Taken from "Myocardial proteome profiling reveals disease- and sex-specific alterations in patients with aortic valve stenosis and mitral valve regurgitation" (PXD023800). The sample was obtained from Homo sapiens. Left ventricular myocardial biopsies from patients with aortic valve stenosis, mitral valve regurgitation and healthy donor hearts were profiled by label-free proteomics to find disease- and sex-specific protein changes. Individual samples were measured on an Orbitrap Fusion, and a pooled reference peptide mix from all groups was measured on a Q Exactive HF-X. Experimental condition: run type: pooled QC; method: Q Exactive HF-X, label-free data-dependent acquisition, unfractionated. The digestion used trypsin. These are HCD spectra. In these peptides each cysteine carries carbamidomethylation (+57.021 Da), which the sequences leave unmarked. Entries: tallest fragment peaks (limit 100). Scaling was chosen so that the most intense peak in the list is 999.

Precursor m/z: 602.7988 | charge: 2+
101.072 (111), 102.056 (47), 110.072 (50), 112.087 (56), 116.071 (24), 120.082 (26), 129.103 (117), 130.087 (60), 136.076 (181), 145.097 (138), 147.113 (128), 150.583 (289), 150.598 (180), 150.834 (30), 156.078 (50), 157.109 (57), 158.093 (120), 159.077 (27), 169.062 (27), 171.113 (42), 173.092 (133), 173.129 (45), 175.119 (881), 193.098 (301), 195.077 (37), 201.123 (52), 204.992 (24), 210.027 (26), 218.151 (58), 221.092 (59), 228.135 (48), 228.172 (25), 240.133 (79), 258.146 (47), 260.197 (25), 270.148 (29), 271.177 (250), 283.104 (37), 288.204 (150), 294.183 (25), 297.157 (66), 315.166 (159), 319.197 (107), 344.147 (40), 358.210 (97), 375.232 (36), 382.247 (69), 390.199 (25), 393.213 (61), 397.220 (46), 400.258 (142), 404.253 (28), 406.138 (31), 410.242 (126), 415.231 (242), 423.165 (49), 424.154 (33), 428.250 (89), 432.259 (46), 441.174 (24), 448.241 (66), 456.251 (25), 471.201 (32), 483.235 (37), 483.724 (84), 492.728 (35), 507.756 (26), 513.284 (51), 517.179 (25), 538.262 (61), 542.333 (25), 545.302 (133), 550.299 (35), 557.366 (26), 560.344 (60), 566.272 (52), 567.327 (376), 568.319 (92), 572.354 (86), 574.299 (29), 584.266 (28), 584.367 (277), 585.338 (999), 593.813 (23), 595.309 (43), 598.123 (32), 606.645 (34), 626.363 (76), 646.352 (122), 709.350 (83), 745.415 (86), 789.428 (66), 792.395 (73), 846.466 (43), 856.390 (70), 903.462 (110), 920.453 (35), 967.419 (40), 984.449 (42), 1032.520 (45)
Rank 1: TAENYLGHTAK - 0.90
Formula: C52H81N15O18
Theoretical neutral mass: 1203.5884 Da
Explained intensity: 16%
Bond coverage: 9 of 10
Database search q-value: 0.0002
From protein: Stress-70 protein, mitochondrial (HSPA9, P38646)
Peptide ends: one end was not made by the enzyme
Residues the ladder does not order: T1-A2
Fragment annotation: y1+ 147.113, y2+ 218.151, y3+ 319.197, y4+ 456.251, y5+ 513.284, y6+ 626.363, y7+ 789.428, y8+ 903.462, y9+ 1032.520, b2+ 173.092, y1-H2O+ 129.103, y1-NH3+ 130.087, y2-NH3+ 201.123, y9-H2O++ 507.756, a2+ 145.097, imm. E 102.056, imm. H 110.072, imm. Y 136.076